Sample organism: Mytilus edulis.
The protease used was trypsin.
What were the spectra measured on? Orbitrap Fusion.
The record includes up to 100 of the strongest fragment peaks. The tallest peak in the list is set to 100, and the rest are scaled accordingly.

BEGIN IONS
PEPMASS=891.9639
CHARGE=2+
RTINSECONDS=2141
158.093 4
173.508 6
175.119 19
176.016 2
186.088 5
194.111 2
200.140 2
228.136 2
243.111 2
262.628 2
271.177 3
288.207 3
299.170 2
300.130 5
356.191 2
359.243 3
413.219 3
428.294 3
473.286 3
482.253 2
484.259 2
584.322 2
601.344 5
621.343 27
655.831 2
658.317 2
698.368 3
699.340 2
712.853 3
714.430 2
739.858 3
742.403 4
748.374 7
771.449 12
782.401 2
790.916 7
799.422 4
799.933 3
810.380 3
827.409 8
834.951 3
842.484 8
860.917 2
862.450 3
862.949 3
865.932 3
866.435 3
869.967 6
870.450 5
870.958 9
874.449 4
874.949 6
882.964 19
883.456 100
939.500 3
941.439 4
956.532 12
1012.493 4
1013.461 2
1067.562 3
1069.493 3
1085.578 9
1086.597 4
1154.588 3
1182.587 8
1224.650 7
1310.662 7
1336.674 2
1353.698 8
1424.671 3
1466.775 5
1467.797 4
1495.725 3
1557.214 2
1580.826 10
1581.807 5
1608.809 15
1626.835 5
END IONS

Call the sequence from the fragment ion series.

Precursor m/z 891.9639, charge 2+, neutral mass 1781.913 Da.

y fragments, read from the C-terminus, starting with one water and one proton (19.018):
y1 175.119: +156.101 = R
y2 288.207: +113.088 = L/I
y3 359.243: +71.036 = A
y4 473.286: +114.043 = N
y5 601.344: +128.058 = Q
y6 714.430: +113.086 = L/I
y7 771.449: +57.019 = G
y8 842.484: +71.035 = A
y9 956.532: +114.048 = N
y10 1085.578: +129.046 = E
Difference between MH+ and the last y ion: 697.34 = a gap of unknown composition

b ladder as read from the N-terminus, with a proton (1.007) as the base:
b2 186.088: +185.081 = possibly A + N, or G + Q (order not shown)
b3 300.130: +114.042 = N
b4 413.219: +113.089 = L/I
b6 698.368: +285.149 = possibly E + R, or V + W (order not shown)
b7 827.409: +129.041 = E
b8 941.439: +114.030 = N
b9 1012.493: +71.054 = A
b11 1182.587: +170.094 = possibly A + V, or G + L/I (order not shown)
b12 1310.662: +128.075 = Q
b14 1495.725: +185.063 = possibly A + N, or G + Q (order not shown)
b15 1608.809: +113.084 = L/I
Gap from the last b ion to MH+ - H2O: 156.10 = R

Combined: [185.081 Da]NL[285.149 Da]ENAGLQNALR. These steps give only the mass of each gap. Read L as L or I.

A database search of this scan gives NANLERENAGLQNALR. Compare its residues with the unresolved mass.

- NA: calculated 185.080, observed 185.081
- ER: calculated 285.144, observed 285.149
Peptide mass: 1781.913 Da (calculated).

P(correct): 99%
Marked peaks: 175.119 y1, 288.207 y2, 359.243 y3, 473.286 y4, 601.344 y5, 714.430 y6, 771.449 y7, 842.484 y8, 956.532 y9, 1085.578 y10, 621.343 y11²⁺, 742.403 y13²⁺, 799.422 y14²⁺, 834.951 y15²⁺, 186.088 b2, 300.130 b3, 413.219 b4, 698.368 b6, 827.409 b7, 941.439 b8, 1012.493 b9, 1069.493 b10, 1182.587 b11, 1310.662 b12, 655.831 b12²⁺, 1424.671 b13, 712.853 b13²⁺, 1495.725 b14, 748.374 b14²⁺, 1608.809 b15, 271.177 y2-NH3, 584.322 y5-NH3, 939.500 y9-NH3, 1067.562 y10-H2O, 1224.650 y11-NH3, 1353.698 y12-NH3, 1466.775 y13-NH3, 1580.826 y14-NH3, 790.916 y14-NH3²⁺, 810.380 b7-NH3, 739.858 b14-NH3²⁺, 158.093 a2, 882.964 precursor-H2O²⁺, 883.456 precursor-NH3²⁺, 200.140 internal NL-CO, 228.136 internal NL, 243.111 internal QN, 299.170 internal ANL